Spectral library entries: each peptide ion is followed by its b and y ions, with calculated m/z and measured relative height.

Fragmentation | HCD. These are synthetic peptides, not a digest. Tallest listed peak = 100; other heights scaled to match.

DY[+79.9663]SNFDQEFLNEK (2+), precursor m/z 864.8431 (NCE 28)
147.113 26 y1
276.155 15 y2
359.064 100 b2
390.198 57 y3
446.096 25 b3
503.282 44 y4
560.139 8 b4
650.351 51 y5
707.207 31 b5
779.393 31 y6
907.452 35 y7
1022.479 97 y8
1079.335 9 b8
1169.547 43 y9
1283.590 33 y10
1370.622 50 y11

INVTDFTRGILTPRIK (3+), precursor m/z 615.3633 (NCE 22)
228.134 71 b2
327.203 21 b3
559.304 7 b10^2
614.398 7 y5
651.406 14 y11^2
708.920 36 y12^2
727.482 14 y6
759.444 100 y13^2
808.978 100 y14^2
865.999 43 y15^2

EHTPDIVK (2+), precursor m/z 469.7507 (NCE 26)
147.113 50 y1
246.181 17 y2
267.109 74 b2
359.265 24 y3
368.156 25 b3
405.229 35 y7^2
474.292 6 y4
571.345 78 y5
580.236 9 b5
672.393 100 y6
693.320 14 b6
792.389 8 b7

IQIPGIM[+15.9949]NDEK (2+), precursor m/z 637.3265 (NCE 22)
242.150 77 b2
276.155 1 y2
355.234 42 b3
460.213 11 y8^2
516.755 13 y9^2
580.784 2 y10^2
652.261 1 y5
822.366 2 y7
919.419 100 y8
1032.503 24 y9

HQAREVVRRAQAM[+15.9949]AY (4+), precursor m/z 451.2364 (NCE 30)
182.081 73 y1
253.118 13 y2
410.725 40 b7^2
468.264 20 b12^3
512.940 13 y13^3
517.276 100 b13^3
540.955 93 b14^3
541.282 80 y9^2
555.627 47 y14^3

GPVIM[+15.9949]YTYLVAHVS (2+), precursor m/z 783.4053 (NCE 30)
155.081 80 b2
205.118 6 y2
254.150 100 b3
342.177 35 y3
367.234 19 b4
413.214 32 y4
512.283 22 y5
514.269 15 b5
625.367 11 y6
677.333 6 b6
681.350 13 b12^2
788.430 20 y7
889.478 18 y8
1052.541 34 y9
1199.577 36 y10
1224.633 9 b11
1312.661 16 y11